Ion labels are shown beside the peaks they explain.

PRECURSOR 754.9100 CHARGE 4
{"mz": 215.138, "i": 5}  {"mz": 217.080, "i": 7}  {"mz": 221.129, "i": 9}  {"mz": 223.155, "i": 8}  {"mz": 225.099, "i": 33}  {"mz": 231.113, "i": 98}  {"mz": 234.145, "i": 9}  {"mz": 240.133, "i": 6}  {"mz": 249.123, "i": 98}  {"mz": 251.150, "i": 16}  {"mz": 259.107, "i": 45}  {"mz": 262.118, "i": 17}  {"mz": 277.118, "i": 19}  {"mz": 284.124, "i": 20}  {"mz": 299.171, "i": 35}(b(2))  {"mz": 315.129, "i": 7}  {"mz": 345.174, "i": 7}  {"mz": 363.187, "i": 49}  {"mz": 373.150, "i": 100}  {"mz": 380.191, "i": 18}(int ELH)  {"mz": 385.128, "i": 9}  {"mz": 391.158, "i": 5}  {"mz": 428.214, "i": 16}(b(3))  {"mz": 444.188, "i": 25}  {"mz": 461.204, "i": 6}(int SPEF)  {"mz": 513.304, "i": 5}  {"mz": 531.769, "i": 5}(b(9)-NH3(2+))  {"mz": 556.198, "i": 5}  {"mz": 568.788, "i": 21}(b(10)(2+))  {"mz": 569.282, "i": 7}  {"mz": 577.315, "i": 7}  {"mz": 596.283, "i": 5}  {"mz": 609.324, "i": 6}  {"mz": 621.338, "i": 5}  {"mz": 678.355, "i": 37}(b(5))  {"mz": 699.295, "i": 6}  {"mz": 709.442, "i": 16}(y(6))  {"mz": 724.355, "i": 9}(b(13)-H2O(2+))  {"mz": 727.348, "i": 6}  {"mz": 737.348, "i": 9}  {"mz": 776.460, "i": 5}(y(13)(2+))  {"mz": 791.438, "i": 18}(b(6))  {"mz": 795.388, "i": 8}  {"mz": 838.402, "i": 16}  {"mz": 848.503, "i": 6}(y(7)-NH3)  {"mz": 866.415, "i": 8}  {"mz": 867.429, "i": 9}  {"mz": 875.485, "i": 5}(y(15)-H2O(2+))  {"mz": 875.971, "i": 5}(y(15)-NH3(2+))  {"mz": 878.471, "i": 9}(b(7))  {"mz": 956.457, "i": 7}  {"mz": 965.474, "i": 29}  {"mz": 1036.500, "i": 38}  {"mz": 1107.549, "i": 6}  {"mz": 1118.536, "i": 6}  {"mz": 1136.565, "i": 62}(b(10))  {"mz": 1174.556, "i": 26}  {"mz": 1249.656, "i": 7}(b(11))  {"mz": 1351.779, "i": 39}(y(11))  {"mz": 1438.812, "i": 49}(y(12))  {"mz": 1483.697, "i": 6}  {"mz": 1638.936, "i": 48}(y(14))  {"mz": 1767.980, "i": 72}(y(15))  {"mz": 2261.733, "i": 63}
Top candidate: [+57.0215]-LQELHLSSNGLESLSPEFLRPVPQLR 70%

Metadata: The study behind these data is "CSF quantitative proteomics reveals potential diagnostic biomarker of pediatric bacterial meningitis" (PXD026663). Species sampled: Homo sapiens. Sample conditions: material: cerebrospinal fluid. Digestion was done with trypsin. Instrument | Q Exactive. These are deconvoluted peaks, so an ion of higher charge, the precursor included, can appear at its 1+ m/z.